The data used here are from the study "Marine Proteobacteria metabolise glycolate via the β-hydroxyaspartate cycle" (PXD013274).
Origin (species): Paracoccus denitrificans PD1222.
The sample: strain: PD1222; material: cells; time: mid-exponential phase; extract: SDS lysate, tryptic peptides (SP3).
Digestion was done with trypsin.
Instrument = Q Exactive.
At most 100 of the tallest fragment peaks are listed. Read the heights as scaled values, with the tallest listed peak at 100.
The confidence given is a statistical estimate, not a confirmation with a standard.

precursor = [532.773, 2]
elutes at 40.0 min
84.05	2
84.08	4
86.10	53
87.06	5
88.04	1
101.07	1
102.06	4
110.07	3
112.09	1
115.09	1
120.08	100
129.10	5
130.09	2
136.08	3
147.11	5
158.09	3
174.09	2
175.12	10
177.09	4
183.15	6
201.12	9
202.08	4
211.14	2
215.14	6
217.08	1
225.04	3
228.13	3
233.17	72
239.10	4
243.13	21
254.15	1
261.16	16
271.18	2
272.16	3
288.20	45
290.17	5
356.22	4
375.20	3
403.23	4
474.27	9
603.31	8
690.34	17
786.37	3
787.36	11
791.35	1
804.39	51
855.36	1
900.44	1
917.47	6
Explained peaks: y(1) +R 175.12, y(2) +L 288.20, y(3) +D 403.23, y(4) +A 474.27, y(5) +E 603.31, y(6) +S 690.34, y(7) +N 804.39, y(8) +L 917.47, b(2) +FL 261.16, b(3) +N 375.20, y(1)-NH3 158.09, y(2)-NH3 271.18, y(7)-H2O 786.37, y(7)-NH3 787.36, y(8)-NH3 900.44, a(2) 233.17, internal-NS-CO 174.09, internal-NS 202.08, internal-SE 217.08, internal-LN 228.13, imm E-H2O 84.05, imm L/I 86.10, imm N 87.06, imm D 88.04, imm E 102.06, imm R-NH3 112.09, imm F 120.08
What it could be:
1. FLNSEADLR	high
Chemical formula: C46H73N13O16
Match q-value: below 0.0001
Protein's organism: Paracoccus denitrificans
Precursor neutral mass: 1063.531 Da
Residues whose order the peaks leave open: none